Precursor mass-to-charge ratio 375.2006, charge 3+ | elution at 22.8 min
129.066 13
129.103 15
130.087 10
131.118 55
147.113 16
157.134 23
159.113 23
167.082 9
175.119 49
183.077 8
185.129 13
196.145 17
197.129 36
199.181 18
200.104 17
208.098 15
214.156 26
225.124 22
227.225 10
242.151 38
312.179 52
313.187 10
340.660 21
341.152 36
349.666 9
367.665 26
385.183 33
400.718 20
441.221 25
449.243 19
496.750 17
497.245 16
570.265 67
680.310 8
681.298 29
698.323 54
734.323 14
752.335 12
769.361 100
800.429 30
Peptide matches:
* LQIAQEEHR [99%]
Share of listed intensity explained: 66%; Bonds covered: 7 of 8; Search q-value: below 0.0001; Protein match: Stromal interaction molecule 1a isoform X1 (stim1a, A0A8M2BKP3); Neutral mass: 1122.580 Da; Order not shown by the fragments: L1-Q2
Interpreted peaks:
175.119  y1
312.179  y2
441.221  y3
570.265  y4
698.323  y5
349.666  y5 2+
769.361  y6
385.183  y6 2+
242.151  b2
680.310  y5-H2O
681.298  y5-NH3
340.660  y5-H2O 2+
341.152  y5-NH3 2+
752.335  y6-NH3
496.750  y8-H2O 2+
497.245  y8-NH3 2+
225.124  b2-NH3
214.156  a2
157.134  int(IA-CO)
185.129  int(IA)
200.104  int(AQ)
313.187  int(QIA)

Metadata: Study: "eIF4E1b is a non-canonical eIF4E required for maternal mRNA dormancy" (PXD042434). Sample from Danio rerio. Peptides were generated by digestion with trypsin. The fragmentation method was HCD.